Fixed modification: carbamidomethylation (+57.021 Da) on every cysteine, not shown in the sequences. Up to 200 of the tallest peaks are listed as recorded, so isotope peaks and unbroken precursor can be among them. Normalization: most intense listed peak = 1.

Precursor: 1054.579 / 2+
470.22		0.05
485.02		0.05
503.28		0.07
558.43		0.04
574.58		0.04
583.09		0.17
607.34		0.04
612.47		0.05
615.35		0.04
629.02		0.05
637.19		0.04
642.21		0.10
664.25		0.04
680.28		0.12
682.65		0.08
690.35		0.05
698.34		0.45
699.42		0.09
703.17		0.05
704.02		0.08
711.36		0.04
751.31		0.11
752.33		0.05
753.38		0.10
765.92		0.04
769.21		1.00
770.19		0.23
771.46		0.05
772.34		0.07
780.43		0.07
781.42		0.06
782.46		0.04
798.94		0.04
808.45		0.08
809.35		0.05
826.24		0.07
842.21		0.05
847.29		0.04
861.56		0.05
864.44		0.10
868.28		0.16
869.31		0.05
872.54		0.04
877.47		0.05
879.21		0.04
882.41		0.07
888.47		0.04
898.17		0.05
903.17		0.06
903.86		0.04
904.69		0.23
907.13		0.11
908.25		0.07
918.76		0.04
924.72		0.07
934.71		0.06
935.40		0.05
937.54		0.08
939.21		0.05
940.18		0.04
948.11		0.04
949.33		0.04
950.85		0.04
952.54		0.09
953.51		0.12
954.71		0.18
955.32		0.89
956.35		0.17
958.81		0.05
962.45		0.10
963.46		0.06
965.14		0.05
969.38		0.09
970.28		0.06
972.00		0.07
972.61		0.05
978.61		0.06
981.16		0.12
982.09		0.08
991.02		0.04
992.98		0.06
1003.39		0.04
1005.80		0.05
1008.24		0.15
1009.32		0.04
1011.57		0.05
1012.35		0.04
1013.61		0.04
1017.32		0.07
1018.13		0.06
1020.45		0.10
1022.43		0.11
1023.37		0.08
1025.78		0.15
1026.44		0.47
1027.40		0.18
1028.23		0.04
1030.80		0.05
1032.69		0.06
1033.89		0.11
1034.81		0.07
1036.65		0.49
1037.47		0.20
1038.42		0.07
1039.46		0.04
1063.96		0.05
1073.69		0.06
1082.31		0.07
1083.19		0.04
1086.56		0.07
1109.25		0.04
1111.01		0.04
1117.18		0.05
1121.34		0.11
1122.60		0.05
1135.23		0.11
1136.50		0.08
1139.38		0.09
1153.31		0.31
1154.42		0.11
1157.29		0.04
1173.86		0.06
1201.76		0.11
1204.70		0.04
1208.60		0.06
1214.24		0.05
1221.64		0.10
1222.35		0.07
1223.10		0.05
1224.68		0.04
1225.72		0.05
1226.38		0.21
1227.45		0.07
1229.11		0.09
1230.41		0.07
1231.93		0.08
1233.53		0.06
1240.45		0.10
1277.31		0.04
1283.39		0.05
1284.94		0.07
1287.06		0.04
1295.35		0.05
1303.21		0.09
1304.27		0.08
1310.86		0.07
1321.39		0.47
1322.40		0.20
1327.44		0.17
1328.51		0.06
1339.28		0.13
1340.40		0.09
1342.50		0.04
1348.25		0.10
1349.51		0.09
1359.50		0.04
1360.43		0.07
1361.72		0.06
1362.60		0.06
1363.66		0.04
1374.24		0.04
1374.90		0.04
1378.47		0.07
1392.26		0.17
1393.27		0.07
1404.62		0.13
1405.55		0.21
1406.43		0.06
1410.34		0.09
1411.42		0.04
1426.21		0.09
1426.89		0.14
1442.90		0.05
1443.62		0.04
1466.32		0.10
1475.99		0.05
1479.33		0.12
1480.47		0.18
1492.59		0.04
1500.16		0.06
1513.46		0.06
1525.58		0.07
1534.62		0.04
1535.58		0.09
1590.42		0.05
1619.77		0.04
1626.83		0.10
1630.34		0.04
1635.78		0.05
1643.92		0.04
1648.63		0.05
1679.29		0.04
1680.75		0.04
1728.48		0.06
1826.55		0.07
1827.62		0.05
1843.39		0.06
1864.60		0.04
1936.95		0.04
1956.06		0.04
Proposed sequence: LVLEQVVTSIASVADTAEEK[Label:13C(6)] [almost certain, 99%]
Chemical formula: C85[13C]6H156N22O34
Calculated monoisotopic mass: 2107.1356 Da
Matched intensity: 34%
Cleavages seen: 9 of 19
Protein match: Importin-5 (Ipo5, Q8BKC5)
Position in protein: 507-526
Protein's organism: Mus musculus
Observed mass: 2107.143 Da
Order not fixed by the main ion series: L1-V7, D15-T16, A17-K20
Peaks accounted for: 769.21 [y7+]; 955.32 [y9+]; 1026.44 [y10+]; 698.34 [y6+]; 1153.31 [b11+]; 770.19 [y7+ isotope]; 1226.38 [y12+]; 1027.40 [y10+ isotope]; 1327.44 [y13+]; 583.09 [y5+ or b5+]; 956.35 [y9+ isotope]; 868.28 [y8+]; 680.28 [y6-H2O+]; 1154.42 [b11+ isotope]; 751.31 [y7-H2O+]; 1121.34 [y11-H2O+]; 1626.83 [b16+]; 1240.45 [b12+]; 753.38 [a7+]; 864.44 [b8-H2O+]; 1139.38 [y11+]; 952.54 [b9-NH3+]; 699.42 [y6+ isotope]; 969.38 [b9+]; 1136.50 [b11-NH3+]; 1227.45 [y12+ isotope]; 882.41 [b8+]; 970.28 [b9+ isotope]; 1328.51 [y13+ isotope]; 1635.78 [y16-H2O+]; 869.31 [y8+ isotope]; 1680.75 [b17-NH3+]

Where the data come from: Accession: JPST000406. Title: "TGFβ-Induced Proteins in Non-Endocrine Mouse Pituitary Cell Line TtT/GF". Biological source: Mus musculus. The proteins underwent trypsin digestion. The data come from LTQ Orbitrap. Expect fragment mass errors of up to 0.5 m/z.